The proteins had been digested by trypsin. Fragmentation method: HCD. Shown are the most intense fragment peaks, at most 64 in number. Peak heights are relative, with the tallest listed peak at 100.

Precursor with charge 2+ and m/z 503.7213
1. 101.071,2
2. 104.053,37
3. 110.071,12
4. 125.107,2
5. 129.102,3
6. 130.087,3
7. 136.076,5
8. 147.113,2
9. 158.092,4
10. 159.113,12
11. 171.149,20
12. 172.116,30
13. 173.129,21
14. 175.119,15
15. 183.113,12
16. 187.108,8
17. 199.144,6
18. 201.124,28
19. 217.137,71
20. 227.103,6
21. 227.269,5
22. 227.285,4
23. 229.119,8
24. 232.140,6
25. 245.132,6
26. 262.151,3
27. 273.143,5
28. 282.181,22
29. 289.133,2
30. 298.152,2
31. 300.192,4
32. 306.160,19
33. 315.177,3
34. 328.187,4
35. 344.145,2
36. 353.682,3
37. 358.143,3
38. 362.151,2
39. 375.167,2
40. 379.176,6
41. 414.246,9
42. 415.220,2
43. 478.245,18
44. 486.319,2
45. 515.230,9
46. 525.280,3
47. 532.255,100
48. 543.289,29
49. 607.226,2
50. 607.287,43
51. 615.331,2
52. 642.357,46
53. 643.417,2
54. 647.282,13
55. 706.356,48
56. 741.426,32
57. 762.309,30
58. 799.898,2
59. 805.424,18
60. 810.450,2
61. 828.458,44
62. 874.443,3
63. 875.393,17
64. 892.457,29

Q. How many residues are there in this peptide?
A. 8 residues long.

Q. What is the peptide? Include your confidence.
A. MLDDPEMR
Match probability: 0.99

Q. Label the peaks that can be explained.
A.
175.119: y1+
306.160: y2+
532.255: y4+
647.282: y5+
762.309: y6+
875.393: y7+
245.132: b2+
158.092: y1-NH3+
289.133: y2-NH3+
515.230: y4-NH3+
217.137: a2+
344.145: int. LDD
358.143: int. PEM
104.053: M immonium

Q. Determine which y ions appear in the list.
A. y1, y2, y4, y5, y6 and y7.

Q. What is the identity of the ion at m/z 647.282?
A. The annotation at m/z 647.282 is y5+, which stands for the last 5 residues (DPEMR), charge 1+.